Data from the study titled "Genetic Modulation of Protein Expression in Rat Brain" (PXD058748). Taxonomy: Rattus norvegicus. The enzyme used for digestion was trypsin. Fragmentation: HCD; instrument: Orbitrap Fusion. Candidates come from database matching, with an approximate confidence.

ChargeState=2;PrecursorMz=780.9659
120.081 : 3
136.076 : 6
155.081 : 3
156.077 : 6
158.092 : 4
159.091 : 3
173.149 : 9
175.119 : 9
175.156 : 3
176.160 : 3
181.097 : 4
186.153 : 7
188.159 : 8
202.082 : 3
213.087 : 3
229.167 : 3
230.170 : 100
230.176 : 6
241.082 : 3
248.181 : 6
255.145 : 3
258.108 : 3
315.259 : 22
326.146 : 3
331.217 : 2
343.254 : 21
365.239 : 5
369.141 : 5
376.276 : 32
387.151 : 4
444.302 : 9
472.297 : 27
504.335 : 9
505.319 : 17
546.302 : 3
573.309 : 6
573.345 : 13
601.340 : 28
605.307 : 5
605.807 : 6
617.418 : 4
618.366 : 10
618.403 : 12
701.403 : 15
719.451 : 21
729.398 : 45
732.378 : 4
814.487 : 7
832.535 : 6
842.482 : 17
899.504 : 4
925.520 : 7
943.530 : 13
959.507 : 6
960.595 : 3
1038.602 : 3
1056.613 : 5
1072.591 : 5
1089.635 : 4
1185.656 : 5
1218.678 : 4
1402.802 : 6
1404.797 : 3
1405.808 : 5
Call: (tmt)-IEEQITLEK(tmt)
ID confidence: uncertain
Not ruled out: (tmt)-IEEQLTLEK(tmt), uncertain
Neutral mass: 1559.917 Da
Ions assigned, taking the likeliest candidate:
230.170 → cleaved tag
258.108 → int(EQ)
315.259 → a1
343.254 → b1
369.141 → int(EEQ-H2O)
376.276 → y1
387.151 → int(EEQ)
444.302 → a2
472.297 → b2
505.319 → y2
573.345 → a3
601.340 → b3
618.403 → y3
701.403 → a4
719.451 → y4
729.398 → b4
814.487 → a5
832.535 → y5
842.482 → b5
925.520 → b6-H2O
943.530 → b6
960.595 → y6
1038.602 → b7-H2O
1056.613 → b7
1089.635 → y7
1185.656 → b8
1218.678 → y8